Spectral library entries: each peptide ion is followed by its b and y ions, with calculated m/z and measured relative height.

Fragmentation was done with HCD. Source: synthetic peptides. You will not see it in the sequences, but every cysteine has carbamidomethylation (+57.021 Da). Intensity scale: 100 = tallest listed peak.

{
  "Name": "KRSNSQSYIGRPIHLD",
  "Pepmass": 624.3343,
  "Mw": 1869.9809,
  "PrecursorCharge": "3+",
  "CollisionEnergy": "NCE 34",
  "moz": [134.045,247.129,285.203,287.159,351.188,384.188,394.704,460.769,476.236,486.278,532.778,542.301,573.310,585.817,594.325,639.339,687.865,701.369,744.408,788.401,807.447,812.937,920.531,951.464,1083.595,1170.627],
  "ab": [8,26,3,2,6,12,6,4,6,3,2,24,5,3,4,19,11,6,100,6,23,86,14,7,4,5],
  "label": ["y1","y2","b2","b5^2","b6^2","y3","b7^2","y8^2","b8^2","b4","b9^2","y9^2","b5","y10^2","y5","b11^2","b12^2","b6","b13^2","b7","y7","b14^2","y8","b8","y9","y10"]
}

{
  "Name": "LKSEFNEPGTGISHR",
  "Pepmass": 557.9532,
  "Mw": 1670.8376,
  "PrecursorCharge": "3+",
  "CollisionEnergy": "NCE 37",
  "moz": [175.119,242.186,285.161,312.178,399.210,412.722,512.294,569.315,605.329,670.363,719.372,727.385,824.437,848.415,953.480,1067.523],
  "ab": [29,10,2,8,40,21,10,56,7,25,8,59,100,11,4,3],
  "label": ["y1","b2","y5^2","y2","y3","y8^2","y4","y5","b5","y6","b6","y7","y8","b7","y9","y10"]
}

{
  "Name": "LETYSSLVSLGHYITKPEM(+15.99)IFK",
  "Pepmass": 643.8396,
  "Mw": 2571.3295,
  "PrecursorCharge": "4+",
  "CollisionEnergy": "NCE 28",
  "moz": [147.113,204.136,243.134,294.181,344.182,390.702,454.749,474.920,493.927,505.273,507.245,554.301,560.632,561.815,593.655,631.350,643.347,644.333,660.361,681.309,689.371,711.876,740.387,743.726,777.408,780.396,782.406,796.929,820.422,840.445,889.979,908.491,946.521,990.037,1009.539,1033.553,1115.085,1122.623,1285.686],
  "ab": [6,2,78,3,14,7,2,2,2,2,1,2,7,2,6,5,100,83,12,2,27,6,24,20,48,12,2,12,9,61,45,5,12,14,4,46,3,2,2],
  "label": ["y1","y3^2","b2","y2","b3","y6^2","y7^2","y11^3","y12^3","y8^2","b4","y4","y14^3","y9^2","y15^3","y16^3","y10^2","b12^2","y17^3","b6","y18^3","y11^2","y12^2","y19^3","y20^3","y6","b14^2","y13^2","y21^3","y14^2","y15^2","y7","y16^2","y17^2","y8","y18^2","y19^2","y9","y10"]
}

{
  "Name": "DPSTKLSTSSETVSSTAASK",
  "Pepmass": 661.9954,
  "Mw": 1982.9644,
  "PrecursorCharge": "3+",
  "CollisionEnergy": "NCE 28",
  "moz": [147.113,213.087,234.145,300.119,426.227,459.232,477.267,564.299,567.270,617.794,651.331,750.399,851.447,917.457,980.490,1004.490,1133.532,1234.580],
  "ab": [7,5,4,5,4,4,15,34,7,16,100,32,30,13,6,6,5,7],
  "label": ["y1","b2","y2","b3","y9^2","b9^2","y5","y6","b11^2","b12^2","y7","y8","y9","b9","y10","b10","b11","b12"]
}

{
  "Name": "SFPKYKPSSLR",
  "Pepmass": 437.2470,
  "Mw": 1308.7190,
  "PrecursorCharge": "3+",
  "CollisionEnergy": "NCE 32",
  "moz": [175.119,235.108,280.164,288.203,344.211,375.235,425.743,462.267,489.790,538.317,559.320,611.851,623.319,687.415,850.478,978.573],
  "ab": [14,8,11,2,3,8,4,21,31,58,100,1,1,25,55,7],
  "label": ["y1","b2","y5^2","y2","y6^2","y3","y7^2","y4","y8^2","y9^2","y5","y10^2","b5","y6","y7","y8"]
}